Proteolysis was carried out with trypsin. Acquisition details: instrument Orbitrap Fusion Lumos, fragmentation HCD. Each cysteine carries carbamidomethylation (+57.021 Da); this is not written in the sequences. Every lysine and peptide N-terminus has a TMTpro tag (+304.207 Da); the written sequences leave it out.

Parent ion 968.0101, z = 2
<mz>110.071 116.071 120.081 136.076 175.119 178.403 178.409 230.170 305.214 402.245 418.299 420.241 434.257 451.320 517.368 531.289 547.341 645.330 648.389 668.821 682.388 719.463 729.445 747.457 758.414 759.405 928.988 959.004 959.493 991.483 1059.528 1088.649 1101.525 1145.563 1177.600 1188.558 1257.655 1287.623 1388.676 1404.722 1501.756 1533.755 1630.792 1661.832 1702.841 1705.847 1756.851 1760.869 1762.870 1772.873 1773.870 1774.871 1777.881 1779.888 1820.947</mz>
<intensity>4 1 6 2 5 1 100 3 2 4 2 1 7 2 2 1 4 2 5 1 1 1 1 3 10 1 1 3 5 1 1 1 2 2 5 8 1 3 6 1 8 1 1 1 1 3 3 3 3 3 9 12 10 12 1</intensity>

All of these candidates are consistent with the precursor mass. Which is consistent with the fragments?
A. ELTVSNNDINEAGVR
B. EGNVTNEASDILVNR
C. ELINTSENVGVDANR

A
b and y ion matches: 18 for A, 4 for B and 6 for C.

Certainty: 0.99
Identified fragments:
  175.119 y1
  305.214 whole tag
  402.245 y4
  434.257 b1
  531.289 y5
  547.341 b2
  645.330 y6
  648.389 b3
  719.463 a4
  729.445 b4-H2O
  747.457 b4
  758.414 y7
  959.004 precursor-H2O++
  959.493 precursor-NH3++
  1101.525 y10
  1177.600 b8
  1188.558 y11
  1287.623 y12
  1388.676 y13
  1404.722 b10
  1501.756 y14
  1533.755 b11
  1661.832 b13